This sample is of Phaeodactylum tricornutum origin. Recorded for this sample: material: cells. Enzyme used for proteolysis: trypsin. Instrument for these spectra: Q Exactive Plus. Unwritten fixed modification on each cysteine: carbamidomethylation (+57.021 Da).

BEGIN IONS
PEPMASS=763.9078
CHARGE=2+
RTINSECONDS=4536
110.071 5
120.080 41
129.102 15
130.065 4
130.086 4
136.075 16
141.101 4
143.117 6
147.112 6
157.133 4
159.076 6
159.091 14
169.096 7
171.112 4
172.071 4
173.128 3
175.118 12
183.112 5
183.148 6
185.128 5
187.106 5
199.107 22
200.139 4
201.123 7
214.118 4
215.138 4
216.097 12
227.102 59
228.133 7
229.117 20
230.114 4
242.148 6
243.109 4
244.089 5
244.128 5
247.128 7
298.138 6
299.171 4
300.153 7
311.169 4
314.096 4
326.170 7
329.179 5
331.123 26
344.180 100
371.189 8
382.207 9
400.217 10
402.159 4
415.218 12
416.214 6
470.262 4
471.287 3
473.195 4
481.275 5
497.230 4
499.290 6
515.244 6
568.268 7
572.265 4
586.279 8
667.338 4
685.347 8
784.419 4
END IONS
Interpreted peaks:
216.10  b_2+
228.13  int(GGL)
229.12  y_2-H2O+
242.15  int(AAV)
247.13  y_2+
298.14  int(APE)
299.17  int(GGLA)
300.15  int(DIA)
314.10  b_3-NH3+
326.17  y_3-H2O+
329.18  int(TGGL)
331.12  b_3+
344.18  y_3+
371.19  int(DIAA)
415.22  y_4+
497.23  b_5-H2O+
515.24  b_5+
568.27  b_6-H2O+
586.28  b_6+
667.34  b_7-H2O+
685.35  b_7+
784.42  b_8+
Putative peptide: SQDIAAVVTGGLAPEV
Confidence: 99%
PTMs: none; Molecular formula: C66H111N17O24; Calculated monoisotopic mass: 1525.7988 Da; Mass error: +1.5 ppm; Matched intensity: 43%; Backbone bonds with an ion: 9 of 15; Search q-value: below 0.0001; Organism: Phaeodactylum tricornutum